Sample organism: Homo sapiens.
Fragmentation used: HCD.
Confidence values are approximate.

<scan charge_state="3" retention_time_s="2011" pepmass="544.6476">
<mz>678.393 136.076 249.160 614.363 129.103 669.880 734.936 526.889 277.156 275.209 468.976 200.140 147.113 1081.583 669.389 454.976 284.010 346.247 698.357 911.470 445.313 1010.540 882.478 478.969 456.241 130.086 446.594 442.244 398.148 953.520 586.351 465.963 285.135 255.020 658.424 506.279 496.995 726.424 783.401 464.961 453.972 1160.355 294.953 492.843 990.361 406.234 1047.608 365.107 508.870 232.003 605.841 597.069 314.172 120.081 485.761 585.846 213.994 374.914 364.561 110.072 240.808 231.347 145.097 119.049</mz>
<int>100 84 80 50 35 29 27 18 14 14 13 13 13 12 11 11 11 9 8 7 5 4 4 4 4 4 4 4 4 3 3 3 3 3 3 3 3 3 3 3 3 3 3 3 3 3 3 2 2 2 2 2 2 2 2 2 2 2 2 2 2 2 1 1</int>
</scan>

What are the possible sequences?
YLQGQRLDNVVAKK - 0.99

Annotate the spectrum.
- y12++, 678.393
- immonium Y, 136.076
- a2, 249.160
- y11++, 614.363
- y1-H2O, 129.103
- y12-NH3++, 669.880
- y13++, 734.936
- b2, 277.156
- y2, 275.209
- AK internal, 200.140
- y1, 147.113
- y12-H2O++, 669.389
- y3, 346.247
- y4, 445.313
- y1-NH3, 130.086
- y6, 658.424
- y13-NH3++, 726.424
- y11-NH3++, 605.841
- y10++, 585.846

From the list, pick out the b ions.
b2.